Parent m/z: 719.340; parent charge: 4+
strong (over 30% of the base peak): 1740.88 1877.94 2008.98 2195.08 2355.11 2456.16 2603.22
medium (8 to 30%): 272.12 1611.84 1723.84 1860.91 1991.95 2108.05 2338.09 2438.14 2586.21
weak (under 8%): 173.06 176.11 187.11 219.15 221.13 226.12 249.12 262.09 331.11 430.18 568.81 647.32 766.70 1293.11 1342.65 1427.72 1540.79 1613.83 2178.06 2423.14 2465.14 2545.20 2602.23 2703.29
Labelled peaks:
y11	1427.72
y12 +L	1540.79
y13 +A	1611.84
y14 +E	1740.88
y15 +H	1877.94
y16 +M	2008.98
y17 +V	2108.05
y18 +S	2195.08
y19 +C[Carbamidomethyl]	2355.11
y20 +T	2456.16
y21 +F	2603.22
b2 +GD	173.06
b3 +V	272.12
y14-NH3	1723.84
y15-NH3	1860.91
y16-NH3	1991.95
y18-NH3	2178.06
y19-NH3	2338.09
y20-H2O	2438.14
y21-NH3	2586.21
y21-H2O++	1293.11
y22-H2O++	1342.65
internal-SV	187.11
internal-FT-CO	221.13
internal-FT	249.12
internal-TC[Carbamidomethyl]	262.09
Best candidate: GDVFTC[Carbamidomethyl]SVMHEALH[Carbamidomethyl]NHYTQKSISR (25%) or GDVFTC[Carbamidomethyl]SVMHEALHNH[Carbamidomethyl]YTQKSISR (25%) or GDVFTC[Carbamidomethyl]SVMHEALHNHYTQK[Carbamidomethyl]SISR (20%)
Same sequence; the site is what is uncertain.
Precursor neutral mass: 2873.331 Da

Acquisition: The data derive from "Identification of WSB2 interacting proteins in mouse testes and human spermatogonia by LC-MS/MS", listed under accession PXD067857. Species listed for the study: Homo sapiens and Mus musculus. Sample conditions: material: spermatogonia cell line lysate; treatment: anti-WSB2 pull-down. Cleavage enzyme: trypsin. What were the spectra measured on? Orbitrap Fusion Lumos. The peak lists were processed by MaxQuant, which moves fragments of known charge to their 1+ m/z.